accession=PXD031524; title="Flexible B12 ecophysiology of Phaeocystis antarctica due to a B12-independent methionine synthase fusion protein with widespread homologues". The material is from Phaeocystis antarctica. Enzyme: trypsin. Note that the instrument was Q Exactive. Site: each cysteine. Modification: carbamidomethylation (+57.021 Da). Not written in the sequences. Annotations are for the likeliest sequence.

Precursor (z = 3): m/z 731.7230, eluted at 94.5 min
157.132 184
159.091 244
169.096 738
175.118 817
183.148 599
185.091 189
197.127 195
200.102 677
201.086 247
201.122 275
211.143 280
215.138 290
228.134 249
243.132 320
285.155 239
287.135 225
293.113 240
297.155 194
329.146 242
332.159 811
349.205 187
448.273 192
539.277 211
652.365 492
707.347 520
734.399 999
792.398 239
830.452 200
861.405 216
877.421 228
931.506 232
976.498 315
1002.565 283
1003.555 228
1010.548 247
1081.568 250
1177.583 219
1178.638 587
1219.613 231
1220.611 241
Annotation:
y3 +TTK	349.205
y4 +V	448.273
y7 +SAQ	734.399
y9 +YL	1010.548
y10 +A	1081.568
y11 +P	1178.638
b2 +QA	200.102
b3 +E	329.146
b5 +LP	539.277
b6 +L	652.365
y8-NH3	830.452
int SAQ	287.135
int PAY	332.159
Putative peptide: QAELPLYEAPAYLSAQVTTK
Probability: 98%
Also possible: n/a
Modifications: none
Molecular formula: C100H157N23O32
Monoisotopic mass: 2192.1365 Da
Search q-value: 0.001
Protein match: Uncharacterized protein (PANT1444_LOCUS8816, A0A7S0EHE9)
Location: 99-118
Protein's organism: Phaeocystis antarctica
Measured neutral mass: 2192.147 Da
Residues the ladder does not order: Q1-A2, L4-P5, Y7-A9, Y12-L13, S14-Q16, T18-K20